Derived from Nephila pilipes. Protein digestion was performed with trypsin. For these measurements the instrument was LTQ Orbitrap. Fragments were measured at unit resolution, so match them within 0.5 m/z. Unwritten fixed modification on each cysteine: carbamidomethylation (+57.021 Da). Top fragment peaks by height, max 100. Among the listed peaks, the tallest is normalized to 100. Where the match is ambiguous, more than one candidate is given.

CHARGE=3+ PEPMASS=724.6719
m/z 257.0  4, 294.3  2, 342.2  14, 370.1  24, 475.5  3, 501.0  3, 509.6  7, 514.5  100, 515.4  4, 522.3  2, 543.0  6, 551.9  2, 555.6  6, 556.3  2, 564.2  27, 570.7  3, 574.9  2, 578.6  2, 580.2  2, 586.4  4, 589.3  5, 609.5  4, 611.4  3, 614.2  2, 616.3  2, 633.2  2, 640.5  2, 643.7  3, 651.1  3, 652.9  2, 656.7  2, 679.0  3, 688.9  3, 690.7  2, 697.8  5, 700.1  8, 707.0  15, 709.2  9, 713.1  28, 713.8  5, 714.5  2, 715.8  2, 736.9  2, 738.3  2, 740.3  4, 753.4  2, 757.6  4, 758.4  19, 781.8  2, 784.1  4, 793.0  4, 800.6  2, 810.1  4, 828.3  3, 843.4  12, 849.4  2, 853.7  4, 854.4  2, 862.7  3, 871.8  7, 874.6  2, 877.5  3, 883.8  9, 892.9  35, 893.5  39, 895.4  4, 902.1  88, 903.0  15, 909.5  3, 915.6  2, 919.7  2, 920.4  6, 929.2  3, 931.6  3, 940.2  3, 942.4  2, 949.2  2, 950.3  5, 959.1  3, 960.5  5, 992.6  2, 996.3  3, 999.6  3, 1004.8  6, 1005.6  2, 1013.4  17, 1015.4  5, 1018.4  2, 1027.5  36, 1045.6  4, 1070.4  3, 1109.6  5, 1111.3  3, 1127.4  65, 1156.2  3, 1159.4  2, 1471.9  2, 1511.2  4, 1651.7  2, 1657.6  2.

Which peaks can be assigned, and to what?
| m/z | ion |
|---|---|
| 902.1 | y19++ |
| 1127.4 | b15 |
| 1027.5 | y8-H2O |
| 892.9 | y19-H2O++ |
| 564.2 | b15++ |
| 370.1 | b4 |
| 1013.4 | b13 or b22++ |
| 342.2 | a4 |
| 843.4 | y7 |
| 709.2 | y14++ or b17++ |
| 883.8 | b20++ |
| 1015.4 | y21++ |
| 257.0 | b3 |
| 1045.6 | y8 |
| 1070.4 | b14 |
| 611.4 | b7 |

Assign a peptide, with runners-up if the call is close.
1) AANIPSGGSGGGSGGW(ox)SFSDLFK (prob. 0.90)

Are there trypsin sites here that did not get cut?
Count: 0.